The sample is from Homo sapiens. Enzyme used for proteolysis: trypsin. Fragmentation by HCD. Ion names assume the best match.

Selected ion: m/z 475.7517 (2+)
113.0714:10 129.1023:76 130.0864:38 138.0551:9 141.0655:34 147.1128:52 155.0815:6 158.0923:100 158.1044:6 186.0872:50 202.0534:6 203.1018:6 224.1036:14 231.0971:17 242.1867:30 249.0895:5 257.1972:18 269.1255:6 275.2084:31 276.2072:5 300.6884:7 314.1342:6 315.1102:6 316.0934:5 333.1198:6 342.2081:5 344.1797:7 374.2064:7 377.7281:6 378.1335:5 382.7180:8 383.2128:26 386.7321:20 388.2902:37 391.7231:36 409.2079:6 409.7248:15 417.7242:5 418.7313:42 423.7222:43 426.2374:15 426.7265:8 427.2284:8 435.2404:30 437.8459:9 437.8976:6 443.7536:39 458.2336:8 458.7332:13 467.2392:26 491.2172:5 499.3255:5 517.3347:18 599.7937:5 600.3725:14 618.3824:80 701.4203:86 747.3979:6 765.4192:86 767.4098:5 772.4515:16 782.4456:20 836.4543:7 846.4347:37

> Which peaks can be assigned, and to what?
147.11: y1, 275.21: y2, 388.29: y3, 517.33: y4, 618.38: y5, 765.42: y6, 383.21: y6(2+), 836.45: y7, 418.73: y7(2+), 186.09: b2, 333.12: b3, 129.10: y1-H2O, 130.09: y1-NH3, 257.20: y2-H2O, 499.33: y4-H2O, 600.37: y5-H2O, 300.69: y5-H2O(2+), 701.42: y6-CH4SO, 374.21: y6-H2O(2+), 772.45: y7-CH4SO, 386.73: y7-CH4SO(2+), 409.72: y7-H2O(2+), 269.13: b3-CH4SO, 315.11: b3-H2O, 316.09: b3-NH3, 158.09: a2, 443.75: parent-CH4SO(2+), 467.24: parent-NH3(2+), 203.10: internal TE-CO, 231.10: internal TE, 242.19: internal LK, 249.09: internal M[+15.9949]T, 344.18: internal TEL, 378.13: internal M[+15.9949]TE, 491.22: internal M[+15.9949]TEL

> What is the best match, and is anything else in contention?
NAM[+15.9949]TELKK, probability 99%